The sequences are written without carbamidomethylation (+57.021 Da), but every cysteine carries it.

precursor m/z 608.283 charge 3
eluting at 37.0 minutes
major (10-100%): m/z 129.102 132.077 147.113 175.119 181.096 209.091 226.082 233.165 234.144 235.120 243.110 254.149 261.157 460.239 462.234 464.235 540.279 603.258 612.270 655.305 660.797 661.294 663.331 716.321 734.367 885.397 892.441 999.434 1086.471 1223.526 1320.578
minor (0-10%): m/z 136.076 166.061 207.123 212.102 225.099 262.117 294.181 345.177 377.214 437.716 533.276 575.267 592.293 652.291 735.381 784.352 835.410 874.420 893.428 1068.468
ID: LFNQPHSNTEDYTTR [high, 99%]
Modified residues: none
Elemental formula: C78H115N23O28
Intensity explained: 64%
Cleavages seen: 11 of 14
Measured neutral mass: 1821.827 Da
Residues the ladder does not order: L1-F2, N3-Q4
Annotated peaks: 1086.471 is y9 | 540.279 is y4 | 233.165 is a2 | 235.120 is int PH | 1320.578 is y11 | 999.434 is y8 | 1223.526 is y10 | 612.270 is y10++ | 655.305 is y5 | 661.294 is y11++ isotope | 603.258 is y10-H2O++ | 261.157 is b2 | 660.797 is y11++ | 243.110 is int NQ | 175.119 is y1 | 885.397 is y7 | 716.321 is y12-NH3++ | 377.214 is y3 | 136.076 is Y immonium | 652.291 is y11-NH3++ | 784.352 is y6 | 262.117 is int FN | 207.123 is int PH-CO | 1068.468 is y9-H2O | 225.099 is int HS

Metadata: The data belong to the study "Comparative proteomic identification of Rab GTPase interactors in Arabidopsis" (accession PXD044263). Sample from Arabidopsis thaliana. Conditions of this sample: strain: Col-0; material: roots; treatment: naphthyl acetic acid; dose: 5 µM; time: 3 days after treatment (17 days growth); medium: 0.3x Murashige and Skoog, 1% sucrose, liquid; extract: anti-GFP co-immunoprecipitation of crosslinked microsomes. The digest was prepared with trypsin. Data were collected on Q Exactive.